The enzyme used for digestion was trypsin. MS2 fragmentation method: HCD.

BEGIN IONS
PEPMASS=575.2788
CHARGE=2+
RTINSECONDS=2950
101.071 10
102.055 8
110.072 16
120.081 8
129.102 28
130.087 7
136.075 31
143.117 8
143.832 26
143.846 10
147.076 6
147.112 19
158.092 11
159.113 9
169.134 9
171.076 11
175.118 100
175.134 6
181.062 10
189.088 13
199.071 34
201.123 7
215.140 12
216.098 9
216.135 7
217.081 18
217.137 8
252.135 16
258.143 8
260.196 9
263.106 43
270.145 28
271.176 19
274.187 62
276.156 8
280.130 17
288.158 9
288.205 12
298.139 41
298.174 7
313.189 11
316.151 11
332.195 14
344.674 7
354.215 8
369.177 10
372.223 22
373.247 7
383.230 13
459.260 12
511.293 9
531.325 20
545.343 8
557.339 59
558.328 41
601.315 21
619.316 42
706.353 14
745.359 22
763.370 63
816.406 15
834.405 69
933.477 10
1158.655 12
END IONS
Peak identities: y8 = 834.405, y7 = 763.370, y5 = 619.316, b3-18 = 298.139, b2-18 = 199.071, y1-18 = 129.102, y7-18 = 745.359, y1 = 147.112, b2 = 217.081, y8-18 = 816.406, y6 = 706.353, y3 = 332.195, a2 = 189.088, b3 = 316.151, y9 = 933.477, Q immonium = 101.071, b4-18 = 369.177, AGS internal = 216.098, a3 = 288.158, a1 = 102.055, y2-17 = 258.143, y6-18^2 = 344.674, y1-17 = 130.087
Best hit: ESVAGSPW(+3.99)GQK - strong
Mods: oxidation to kynurenine on W8; Theoretical neutral mass: 1148.5462 Da; Backbone bonds with an ion: 7 of 10; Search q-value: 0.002